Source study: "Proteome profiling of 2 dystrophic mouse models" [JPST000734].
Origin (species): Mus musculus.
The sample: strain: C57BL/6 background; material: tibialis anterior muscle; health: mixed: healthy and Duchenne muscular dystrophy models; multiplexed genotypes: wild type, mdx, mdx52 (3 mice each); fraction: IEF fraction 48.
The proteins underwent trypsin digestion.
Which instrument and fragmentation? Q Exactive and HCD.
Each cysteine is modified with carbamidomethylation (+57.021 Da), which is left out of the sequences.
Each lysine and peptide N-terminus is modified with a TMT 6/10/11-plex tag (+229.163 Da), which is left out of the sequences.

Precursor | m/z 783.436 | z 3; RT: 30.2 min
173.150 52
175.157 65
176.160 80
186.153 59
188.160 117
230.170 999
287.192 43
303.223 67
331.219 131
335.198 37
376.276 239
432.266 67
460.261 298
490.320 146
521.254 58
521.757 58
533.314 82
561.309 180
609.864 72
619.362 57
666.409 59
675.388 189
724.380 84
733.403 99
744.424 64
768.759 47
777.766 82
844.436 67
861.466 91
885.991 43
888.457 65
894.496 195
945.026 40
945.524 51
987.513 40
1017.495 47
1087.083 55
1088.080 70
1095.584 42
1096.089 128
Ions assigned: 376.276 -> y1, 490.320 -> y2, 619.362 -> y3, 733.403 -> y4, 861.466 -> y5, 609.864 -> y6²⁺, 666.409 -> y7²⁺, 894.496 -> y11²⁺, 945.026 -> y12²⁺, 331.219 -> b1, 460.261 -> b2, 561.309 -> b3, 888.457 -> b6, 1017.495 -> b7, 744.424 -> b9²⁺, 844.436 -> y5-NH3, 885.991 -> y11-NH3²⁺, 303.223 -> a1, 432.266 -> a2, 533.314 -> a3, 777.766 -> p-NH3³⁺, 230.170 -> whole tag, 945.524 -> y12²⁺ 13C
Candidates, best first:
1. TETPTEELKQNENK 99%
Formula: C92[13C]12H173N22[15N]3O35
Explained intensity: 73%
From protein: Nipped-B-like protein (Nipbl, Q6KCD5)
Neutral mass: 2347.286 Da